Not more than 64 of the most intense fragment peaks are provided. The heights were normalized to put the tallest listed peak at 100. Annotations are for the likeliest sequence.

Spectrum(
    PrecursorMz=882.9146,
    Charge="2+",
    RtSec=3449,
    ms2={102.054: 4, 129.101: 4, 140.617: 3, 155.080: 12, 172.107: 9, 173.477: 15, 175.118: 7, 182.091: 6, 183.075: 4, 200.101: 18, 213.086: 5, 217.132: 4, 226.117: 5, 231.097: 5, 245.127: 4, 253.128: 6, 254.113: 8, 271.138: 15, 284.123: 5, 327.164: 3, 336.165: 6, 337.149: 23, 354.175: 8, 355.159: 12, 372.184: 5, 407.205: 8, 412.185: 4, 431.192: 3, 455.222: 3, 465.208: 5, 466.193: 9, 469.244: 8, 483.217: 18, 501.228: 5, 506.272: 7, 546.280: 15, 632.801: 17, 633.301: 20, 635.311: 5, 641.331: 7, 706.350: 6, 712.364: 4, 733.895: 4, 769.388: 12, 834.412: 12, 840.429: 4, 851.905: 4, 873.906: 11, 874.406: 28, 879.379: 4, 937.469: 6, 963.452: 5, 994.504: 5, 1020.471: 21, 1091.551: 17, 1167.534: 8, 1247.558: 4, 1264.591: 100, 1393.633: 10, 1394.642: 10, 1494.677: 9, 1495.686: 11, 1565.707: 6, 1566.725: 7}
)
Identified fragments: 175.118 is y1 +R; 407.205 is y3 +TM; 506.272 is y4 +V; 635.311 is y5 +E; 706.350 is y6 +A; 834.412 is y7 +Q; 963.452 is y8 +E; 1020.471 is y9 +G; 1167.534 is y10 +F; 1264.591 is y11 +P; 632.801 is y11(2+); 1393.633 is y12 +E; 1494.677 is y13 +T; 1565.707 is y14 +A; 200.101 is b2 +QA; 271.138 is b3 +A; 372.184 is b4 +T; 501.228 is b5 +E; 1247.558 is y11-NH3; 182.091 is b2-H2O; 183.075 is b2-NH3; 253.128 is b3-H2O; 254.113 is b3-NH3; 354.175 is b4-H2O; 355.159 is b4-NH3; 483.217 is b5-H2O; 172.107 is a2; 873.906 is precursor-H2O(2+); 213.086 is TE-H2O internal; 217.132 is PF-CO internal; 231.097 is TE internal; 245.127 is PF internal; 431.192 is EPFG internal; 102.054 is E immonium; 633.301 is y11(2+) M+1; 1394.642 is y12 M+1; 1495.686 is y13 M+1
Top hit: QAATEPFGEQAEVTMR
P(correct): 0.99
Chemical formula: C74H117N21O27S
From protein: carbonyl reductase (NADPH) (ROHU_020449, A0A498N8S3)
Location: 97-112
Species: Labeo rohita
Neutral mass: 1763.815 Da
Residues the ladder does not order: Q1-A2, T14-M15

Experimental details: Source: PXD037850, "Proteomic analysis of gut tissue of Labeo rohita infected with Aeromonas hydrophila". Taxonomy: Labeo rohita. The peptides come from proteins digested with trypsin. The measurements used Orbitrap Fusion as the mass spectrometer and HCD for fragmentation.